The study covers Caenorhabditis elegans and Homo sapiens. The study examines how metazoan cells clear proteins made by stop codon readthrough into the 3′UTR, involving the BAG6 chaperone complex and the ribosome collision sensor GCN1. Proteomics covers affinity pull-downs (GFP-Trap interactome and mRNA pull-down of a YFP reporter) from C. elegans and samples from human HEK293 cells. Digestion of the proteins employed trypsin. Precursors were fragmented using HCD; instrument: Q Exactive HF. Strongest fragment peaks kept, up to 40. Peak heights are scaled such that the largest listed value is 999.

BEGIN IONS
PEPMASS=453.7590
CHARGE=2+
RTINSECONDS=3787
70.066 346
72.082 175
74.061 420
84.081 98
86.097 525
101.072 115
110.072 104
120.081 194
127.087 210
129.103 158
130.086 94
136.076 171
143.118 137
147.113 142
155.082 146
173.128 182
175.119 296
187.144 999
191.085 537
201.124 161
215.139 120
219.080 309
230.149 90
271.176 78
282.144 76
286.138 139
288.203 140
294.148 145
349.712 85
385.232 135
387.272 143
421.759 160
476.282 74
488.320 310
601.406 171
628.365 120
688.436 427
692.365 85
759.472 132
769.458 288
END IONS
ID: M[Oxidation]ASLTVIR
How sure: very strong, 99%
Modified residues: oxidation on M1
Calculated mass: 905.5004 Da
Precursor mass error: +3.3 ppm
Share of listed intensity explained: 47%
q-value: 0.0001
Protein: VWFA domain-containing protein (CELE_T19D12.4, O76836)
Order not fixed by the main ion series: none
Explained peaks: 72.082 immonium V, 74.061 immonium T, 86.097 immonium L/I, 155.082 b2-CH4SO, 175.119 y1, 191.085 a2, 219.080 b2, 271.176 y2-NH3, 288.203 y2, 387.272 y3, 421.759 p-CH4SO++, 488.320 y4, 601.406 y5, 688.436 y6, 759.472 y7